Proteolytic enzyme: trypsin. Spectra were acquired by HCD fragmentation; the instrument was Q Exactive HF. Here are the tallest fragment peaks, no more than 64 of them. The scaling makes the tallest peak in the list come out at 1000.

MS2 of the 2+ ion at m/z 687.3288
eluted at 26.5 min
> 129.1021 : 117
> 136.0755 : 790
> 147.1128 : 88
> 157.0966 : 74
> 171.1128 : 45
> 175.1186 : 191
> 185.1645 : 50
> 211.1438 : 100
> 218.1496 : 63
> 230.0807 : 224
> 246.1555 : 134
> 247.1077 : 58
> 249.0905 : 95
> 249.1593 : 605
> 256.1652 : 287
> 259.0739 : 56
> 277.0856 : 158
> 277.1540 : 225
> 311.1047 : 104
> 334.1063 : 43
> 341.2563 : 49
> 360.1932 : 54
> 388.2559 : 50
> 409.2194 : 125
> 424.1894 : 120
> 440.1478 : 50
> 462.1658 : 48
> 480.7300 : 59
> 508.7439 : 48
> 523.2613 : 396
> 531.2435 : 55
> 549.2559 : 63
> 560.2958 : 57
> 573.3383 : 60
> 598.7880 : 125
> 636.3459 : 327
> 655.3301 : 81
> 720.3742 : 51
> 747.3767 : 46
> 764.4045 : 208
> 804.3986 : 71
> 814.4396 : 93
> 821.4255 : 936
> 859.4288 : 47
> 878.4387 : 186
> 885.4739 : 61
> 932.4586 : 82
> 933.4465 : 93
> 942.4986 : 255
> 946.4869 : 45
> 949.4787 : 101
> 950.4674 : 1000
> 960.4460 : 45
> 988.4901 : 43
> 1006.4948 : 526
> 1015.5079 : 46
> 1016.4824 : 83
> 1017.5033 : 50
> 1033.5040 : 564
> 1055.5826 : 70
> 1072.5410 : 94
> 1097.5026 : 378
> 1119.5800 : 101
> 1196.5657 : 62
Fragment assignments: 175.1186 (y1 +R), 246.1555 (y2 +A), 409.2194 (y3 +Y), 523.2613 (y4 +N), 636.3459 (y5 +I), 764.4045 (y6 +Q), 821.4255 (y7 +G), 950.4674 (y8 +E), 1097.5026 (y9 +M[Oxidation]), 549.2559 (y9^2), 277.1540 (b2 +LY), 424.1894 (b3 +M[Oxidation]), 747.3767 (y6-17), 804.3986 (y7-17), 932.4586 (y8-18), 933.4465 (y8-17), 1033.5040 (y9-64), 1196.5657 (y10-64), 360.1932 (b3-64), 249.1593 (a2), 655.3301 (precursor-64^2), 249.0905 (internal M[Oxidation]E-28), 259.0739 (internal M[Oxidation]E-18), 277.0856 (internal M[Oxidation]E), 311.1047 (internal YM[Oxidation]), 334.1063 (internal M[Oxidation]EG), 440.1478 (internal YM[Oxidation]E), 462.1658 (internal M[Oxidation]EGQ), 136.0755 (Imm-Y)
Possible peptides:
  LYM[Oxidation]EGQINYAR (high)
PTMs: oxidation on M3
Formula: C60H92N16O19S
Intensity explained: 67%
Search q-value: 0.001
Order taken from the database: L1-Y2